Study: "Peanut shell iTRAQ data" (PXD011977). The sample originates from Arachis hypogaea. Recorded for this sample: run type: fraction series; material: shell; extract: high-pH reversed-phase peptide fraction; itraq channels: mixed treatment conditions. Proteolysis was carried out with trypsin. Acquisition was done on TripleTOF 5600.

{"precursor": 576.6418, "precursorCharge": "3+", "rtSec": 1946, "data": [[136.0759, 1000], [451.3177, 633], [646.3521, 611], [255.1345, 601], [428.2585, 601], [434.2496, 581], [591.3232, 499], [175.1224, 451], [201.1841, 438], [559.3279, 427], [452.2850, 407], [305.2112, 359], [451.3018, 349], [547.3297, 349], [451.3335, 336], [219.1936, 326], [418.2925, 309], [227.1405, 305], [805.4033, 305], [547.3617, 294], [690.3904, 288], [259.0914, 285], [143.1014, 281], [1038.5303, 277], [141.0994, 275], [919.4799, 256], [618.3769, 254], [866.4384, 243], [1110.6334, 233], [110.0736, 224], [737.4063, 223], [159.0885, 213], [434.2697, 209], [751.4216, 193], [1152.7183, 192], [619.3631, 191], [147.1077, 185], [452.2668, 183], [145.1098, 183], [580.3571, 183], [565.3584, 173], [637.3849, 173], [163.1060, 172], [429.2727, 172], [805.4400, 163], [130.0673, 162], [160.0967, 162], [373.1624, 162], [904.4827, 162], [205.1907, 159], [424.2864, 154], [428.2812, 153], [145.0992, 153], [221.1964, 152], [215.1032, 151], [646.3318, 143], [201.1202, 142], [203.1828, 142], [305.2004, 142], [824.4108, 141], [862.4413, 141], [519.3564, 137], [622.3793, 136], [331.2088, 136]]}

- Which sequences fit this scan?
  [iTRAQ8plex]-FLGN[Deamidated]SVDVYPVGR
P(correct): 98%

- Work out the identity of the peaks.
  175.1224 [y1+], 331.2088 [y3+], 428.2585 [y4+], 591.3232 [y5+], 690.3904 [y6+], 805.4033 [y7+], 904.4827 [y8+], 452.2850 [b1+], 565.3584 [b2+], 622.3793 [b3+], 737.4063 [b4+], 1038.5303 [b7+], 547.3617 [b2-H2O+], 424.2864 [a1+], 136.0759 [imm. Y], 305.2112 [intact tag]

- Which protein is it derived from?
  Oxysterol-binding protein (Ahy_B03g068376, A0A445A9I3), residues 196 to 208 (not unique: other genes encoding it, 1).

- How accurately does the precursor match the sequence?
  Compared with the calculated m/z (576.6472), the error amounts to -9.3 ppm.